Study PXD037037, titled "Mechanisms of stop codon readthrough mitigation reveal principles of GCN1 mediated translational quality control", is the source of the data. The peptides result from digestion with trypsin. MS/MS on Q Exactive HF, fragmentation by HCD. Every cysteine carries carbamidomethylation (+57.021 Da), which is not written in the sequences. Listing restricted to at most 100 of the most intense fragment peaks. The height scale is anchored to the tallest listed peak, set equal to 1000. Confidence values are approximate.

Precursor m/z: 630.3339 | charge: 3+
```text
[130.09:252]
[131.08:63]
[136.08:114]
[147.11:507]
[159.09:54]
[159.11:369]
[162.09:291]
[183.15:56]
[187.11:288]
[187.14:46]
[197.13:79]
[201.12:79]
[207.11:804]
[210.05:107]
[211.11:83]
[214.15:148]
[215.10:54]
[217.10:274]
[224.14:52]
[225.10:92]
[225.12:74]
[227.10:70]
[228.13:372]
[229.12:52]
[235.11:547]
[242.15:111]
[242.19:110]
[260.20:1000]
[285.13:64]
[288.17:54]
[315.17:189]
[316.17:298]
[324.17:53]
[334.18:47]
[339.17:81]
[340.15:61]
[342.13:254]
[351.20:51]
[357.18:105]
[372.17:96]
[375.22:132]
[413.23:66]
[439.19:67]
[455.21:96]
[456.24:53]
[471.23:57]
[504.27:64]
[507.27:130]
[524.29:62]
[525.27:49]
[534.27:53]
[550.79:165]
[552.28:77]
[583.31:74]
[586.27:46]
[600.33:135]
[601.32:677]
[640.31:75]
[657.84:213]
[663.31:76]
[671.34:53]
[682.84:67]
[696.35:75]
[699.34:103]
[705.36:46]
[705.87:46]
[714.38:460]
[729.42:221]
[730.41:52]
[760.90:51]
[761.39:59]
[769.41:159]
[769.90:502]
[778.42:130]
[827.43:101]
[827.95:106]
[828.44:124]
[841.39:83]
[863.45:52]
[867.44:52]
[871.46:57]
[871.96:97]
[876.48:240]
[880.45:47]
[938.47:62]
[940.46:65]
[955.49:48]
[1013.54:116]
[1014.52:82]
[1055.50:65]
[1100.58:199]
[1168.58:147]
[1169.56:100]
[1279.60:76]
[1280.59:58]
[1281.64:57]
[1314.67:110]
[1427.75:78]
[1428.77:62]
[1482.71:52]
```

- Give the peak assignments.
  130.09: y1-NH3 | 147.11: y1 | 159.11: int(SV-CO) | 187.11: int(SV) | 201.12: int(LD-CO) | 207.11: a2 | 214.15: int(QL-CO) | 215.10: int(DV) | 217.10: b2-H2O | 225.10: int(SH) | 227.10: int(PE) | 228.13: int(VQ) | 229.12: int(LD) | 235.11: b2 | 242.15: int(QL) | 242.19: y2-H2O | 260.20: y2 | 285.13: int(HF) | 315.17: int(SVQ) | 316.17: b3-H2O | 324.17: int(VSH) | 334.18: b3 | 342.13: int(PED) | 357.18: int(QLD) | 372.17: int(SHF) | 375.22: y3 | 413.23: int(HFK) | 455.21: int(PEDL) | 456.24: int(VQLD) | 471.23: int(VSHF) | 504.27: y4 | 507.27: y8 2+ | 550.79: y9 2+ | 583.31: y5-H2O | 600.33: y10 2+ | 601.32: y5 | 657.84: y11 2+ | 705.87: y12-NH3 2+ | 714.38: y12 2+ | 729.42: y6 | 769.41: y13-H2O 2+ | 769.90: y13-NH3 2+ | 778.42: y13 2+ | 827.95: y14 2+ | 871.46: y15 2+ | 871.96: y15 2+ M+1 | 876.48: y7 | 1013.54: y8 | 1100.58: y9 | 1314.67: y11 | 1427.75: y12

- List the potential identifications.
  1. FSVQLDVSHFKPEDLK, 99%

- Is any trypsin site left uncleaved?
  Count: 0.

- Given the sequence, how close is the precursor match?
  The error is +3.6 ppm relative to the theoretical m/z of 630.3316.

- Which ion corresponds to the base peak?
  m/z: 260.20 | Ion: y2 | Description: the last 2 residues (LK), charge 1+

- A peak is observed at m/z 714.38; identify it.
  m/z 714.38 is identified as y12 2+, representing the last 12 residues (LDVSHFKPEDLK), charge 2+.